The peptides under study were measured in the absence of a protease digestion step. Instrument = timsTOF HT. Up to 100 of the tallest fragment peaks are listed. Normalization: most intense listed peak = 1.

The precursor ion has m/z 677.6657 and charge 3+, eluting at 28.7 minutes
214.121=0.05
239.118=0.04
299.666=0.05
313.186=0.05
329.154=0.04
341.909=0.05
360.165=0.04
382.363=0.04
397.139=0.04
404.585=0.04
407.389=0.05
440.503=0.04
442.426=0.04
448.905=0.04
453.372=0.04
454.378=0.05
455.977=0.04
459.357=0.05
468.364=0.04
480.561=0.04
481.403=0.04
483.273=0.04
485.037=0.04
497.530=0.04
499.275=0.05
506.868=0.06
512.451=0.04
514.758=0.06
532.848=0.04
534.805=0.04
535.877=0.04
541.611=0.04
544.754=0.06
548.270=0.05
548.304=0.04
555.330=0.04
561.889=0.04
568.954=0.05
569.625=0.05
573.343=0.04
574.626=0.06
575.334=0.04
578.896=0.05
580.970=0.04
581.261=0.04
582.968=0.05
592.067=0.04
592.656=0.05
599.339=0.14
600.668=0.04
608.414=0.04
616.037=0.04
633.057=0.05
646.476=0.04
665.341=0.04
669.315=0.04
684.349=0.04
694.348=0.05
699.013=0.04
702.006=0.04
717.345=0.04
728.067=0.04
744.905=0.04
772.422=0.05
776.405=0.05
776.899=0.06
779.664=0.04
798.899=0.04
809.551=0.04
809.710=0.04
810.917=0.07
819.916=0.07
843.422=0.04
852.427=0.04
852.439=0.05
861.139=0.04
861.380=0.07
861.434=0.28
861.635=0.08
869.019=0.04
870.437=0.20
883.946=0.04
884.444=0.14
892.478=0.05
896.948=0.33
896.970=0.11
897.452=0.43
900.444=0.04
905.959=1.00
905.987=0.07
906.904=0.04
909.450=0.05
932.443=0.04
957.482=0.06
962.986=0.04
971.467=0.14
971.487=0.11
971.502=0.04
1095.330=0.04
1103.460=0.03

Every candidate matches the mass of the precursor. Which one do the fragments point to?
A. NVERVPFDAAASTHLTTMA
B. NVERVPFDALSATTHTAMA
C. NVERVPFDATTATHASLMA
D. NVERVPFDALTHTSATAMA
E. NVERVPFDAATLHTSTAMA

E, that is, NVERVPFDAATLHTSTAMA. b and y ions matched in the spectrum: 9 for A, 10 for B, 8 for C, 10 for D and 13 for E.

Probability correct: 90%
Explained peaks: b2 214.12, b5^2 299.67, b9^2 514.76, y6 581.26, y14^2 717.35, b14^2 776.41, b15-H2O^2 810.92, b15^2 819.92, b16-H2O^2 861.43, b16^2 870.44, b17-H2O^2 896.95, b17-NH3^2 897.45, y17-H2O^2 900.44, b17^2 905.96, y17^2 909.45, y9 932.44, b8 957.48, b18^2 971.49